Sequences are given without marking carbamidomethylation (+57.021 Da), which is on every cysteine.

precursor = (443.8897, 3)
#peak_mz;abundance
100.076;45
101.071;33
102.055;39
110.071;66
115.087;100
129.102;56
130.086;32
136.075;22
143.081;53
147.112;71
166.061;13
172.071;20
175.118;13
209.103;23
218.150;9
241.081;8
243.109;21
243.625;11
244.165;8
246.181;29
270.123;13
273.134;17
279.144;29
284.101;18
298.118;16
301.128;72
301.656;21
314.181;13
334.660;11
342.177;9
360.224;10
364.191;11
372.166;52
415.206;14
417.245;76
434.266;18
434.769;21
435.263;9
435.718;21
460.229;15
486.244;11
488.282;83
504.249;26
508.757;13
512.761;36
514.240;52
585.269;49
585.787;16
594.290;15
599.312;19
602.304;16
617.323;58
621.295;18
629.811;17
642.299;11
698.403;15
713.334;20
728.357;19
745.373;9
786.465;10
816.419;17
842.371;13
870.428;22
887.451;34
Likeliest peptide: AAYHAAQEAGNVK (very high)
Modifications: none; Monoisotopic mass: 1328.6473 Da; Error: -0.0 ppm; Share of listed intensity explained: 74%; Cleavages seen: 11 of 12; Residues the ladder does not order: A6-Q7
Explained peaks: imm. Q (101.071); imm. E (102.055); imm. H (110.071); a2 (115.087); y1-H2O (129.102); y1-NH3 (130.086); imm. Y (136.075); b2 (143.081); y1 (147.112); internal-GN (172.071); internal-HA (209.103); internal-AGN (243.109); y2 (246.181); internal-YH-CO (273.134); internal-YH (301.128); y10 3+ (342.177); y3 (360.224); y7-H2O 2+ (364.191); internal-AYH (372.166); y4 (417.245); y9-NH3 2+ (435.718); a5 (486.244); y5 (488.282); y10-NH3 2+ (504.249); y10 2+ (512.761); b5 (514.240); y11 2+ (594.290); y6-H2O (599.312); y6 (617.323); y12-NH3 2+ (621.295); y12 2+ (629.811); b7 (713.334); y7-NH3 (728.357); y8 (816.419); b8 (842.371); y9-NH3 (870.428); y9 (887.451)

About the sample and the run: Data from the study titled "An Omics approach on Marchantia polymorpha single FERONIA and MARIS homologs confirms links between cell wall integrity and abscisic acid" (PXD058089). Species: Marchantia polymorpha. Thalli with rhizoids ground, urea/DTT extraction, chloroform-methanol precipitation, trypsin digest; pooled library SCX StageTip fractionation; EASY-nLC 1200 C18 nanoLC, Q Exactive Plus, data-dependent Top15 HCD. Conditions of this sample: run type: fraction series; material: thallus with rhizoids; pooled conditions: Tak-1, Tak-2, Mpfer-1, Mpmri-1; extract: strong cation exchange fractionation; fraction: SCX fraction 7. Enzymatic digestion was performed using trypsin. The mass spectrometer used was Q Exactive Plus, with HCD as the fragmentation method.